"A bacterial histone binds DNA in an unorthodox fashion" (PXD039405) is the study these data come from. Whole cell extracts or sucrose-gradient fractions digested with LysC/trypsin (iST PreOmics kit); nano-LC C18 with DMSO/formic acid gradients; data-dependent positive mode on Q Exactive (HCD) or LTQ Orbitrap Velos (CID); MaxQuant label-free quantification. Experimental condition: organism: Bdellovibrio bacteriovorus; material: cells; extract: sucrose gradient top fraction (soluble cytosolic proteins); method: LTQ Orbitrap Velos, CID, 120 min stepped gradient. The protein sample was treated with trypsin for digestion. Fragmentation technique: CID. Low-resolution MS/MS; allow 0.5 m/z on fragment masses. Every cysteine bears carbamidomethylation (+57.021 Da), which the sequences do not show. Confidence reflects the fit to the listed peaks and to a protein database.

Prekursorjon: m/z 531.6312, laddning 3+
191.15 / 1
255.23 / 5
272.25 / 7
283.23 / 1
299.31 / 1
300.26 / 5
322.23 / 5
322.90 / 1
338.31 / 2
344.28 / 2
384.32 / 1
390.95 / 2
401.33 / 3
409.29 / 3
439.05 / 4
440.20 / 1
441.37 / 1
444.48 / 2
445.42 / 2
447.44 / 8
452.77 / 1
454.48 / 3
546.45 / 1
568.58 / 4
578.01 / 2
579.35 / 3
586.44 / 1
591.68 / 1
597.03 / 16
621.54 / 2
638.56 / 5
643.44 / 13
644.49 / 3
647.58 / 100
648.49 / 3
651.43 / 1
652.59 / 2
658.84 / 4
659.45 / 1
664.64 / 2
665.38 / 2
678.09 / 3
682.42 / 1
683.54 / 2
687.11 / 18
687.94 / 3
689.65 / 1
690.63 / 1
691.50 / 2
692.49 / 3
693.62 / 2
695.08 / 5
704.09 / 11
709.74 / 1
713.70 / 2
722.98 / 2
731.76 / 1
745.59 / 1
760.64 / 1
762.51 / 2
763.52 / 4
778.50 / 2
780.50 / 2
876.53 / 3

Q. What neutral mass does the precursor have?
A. 1591.872 Da = 3 × (m/z − 1.00728).

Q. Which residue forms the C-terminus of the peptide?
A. K, lysine.

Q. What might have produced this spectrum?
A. {"WLTGIEIHPGATLGK": 0.99}

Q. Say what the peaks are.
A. 643.44: y7 | 322.23: y7++ | 780.50: y8 | 447.44: y9++ | 568.58: y11++ | 597.03: y12++ | 647.58: y13++ | 704.09: y14++ | 876.53: y9-NH3 | 579.35: b11-H2O++ | 272.25: a2 | 644.49: y7 iso1

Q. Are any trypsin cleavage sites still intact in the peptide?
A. None.

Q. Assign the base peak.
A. m/z 647.58 represents y13++, namely the last 13 residues (TGIEIHPGATLGK), charge 2+.